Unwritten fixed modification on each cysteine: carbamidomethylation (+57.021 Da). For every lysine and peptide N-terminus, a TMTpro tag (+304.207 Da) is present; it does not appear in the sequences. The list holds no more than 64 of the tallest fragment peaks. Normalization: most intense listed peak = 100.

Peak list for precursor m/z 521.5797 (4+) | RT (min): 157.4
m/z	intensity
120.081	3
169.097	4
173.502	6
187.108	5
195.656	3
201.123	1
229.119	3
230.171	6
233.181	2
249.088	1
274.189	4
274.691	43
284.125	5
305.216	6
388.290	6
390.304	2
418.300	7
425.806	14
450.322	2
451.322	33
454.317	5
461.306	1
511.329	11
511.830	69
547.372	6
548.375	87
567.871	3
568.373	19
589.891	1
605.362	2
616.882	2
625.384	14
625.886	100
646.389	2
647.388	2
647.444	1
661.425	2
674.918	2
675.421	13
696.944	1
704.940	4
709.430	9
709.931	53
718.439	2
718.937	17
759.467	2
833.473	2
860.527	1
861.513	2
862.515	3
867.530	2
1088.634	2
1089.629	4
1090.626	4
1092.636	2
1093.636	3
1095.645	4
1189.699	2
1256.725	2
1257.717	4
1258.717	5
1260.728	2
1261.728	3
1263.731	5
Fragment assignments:
451.322 y1 +K
548.375 y2 +P
274.691 y2++
647.444 y3 +V
418.300 b1 +I
425.806 b2++ +K
454.317 b3++ +G
511.830 b4++ +D
568.373 b5++ +I
625.886 b6++ +D
675.421 b7++ +V
718.937 b8++ +S
616.882 b6-H2O++
709.931 b8-H2O++
759.467 b9-H2O++
390.304 a1
169.097 int VS-H2O
187.108 int VS
201.123 int DI-CO
229.119 int DI
605.362 int KGD
305.216 whole tag
What it could be:
1) IKGDIDVSVPK (confidence 99%)
Modified residues: only the fixed ones
Molecular formula: C76[13C]21H166N16[15N]6O26
Monoisotopic mass: 2082.2870 Da
Precursor mass error: +1.3 ppm
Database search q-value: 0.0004
Source protein: AHNAK nucleoprotein (Ahnak, E9Q616)
Residues: 2310-2320
Organism: Mus musculus
Neutral mass: 2082.290 Da
Stretches of unproven order: none

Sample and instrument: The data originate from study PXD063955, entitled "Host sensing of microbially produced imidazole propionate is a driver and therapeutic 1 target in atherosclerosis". Species: Mus musculus. Cleavage enzyme: trypsin. The fragmentation method was HCD, and the measurements were made on Orbitrap Fusion.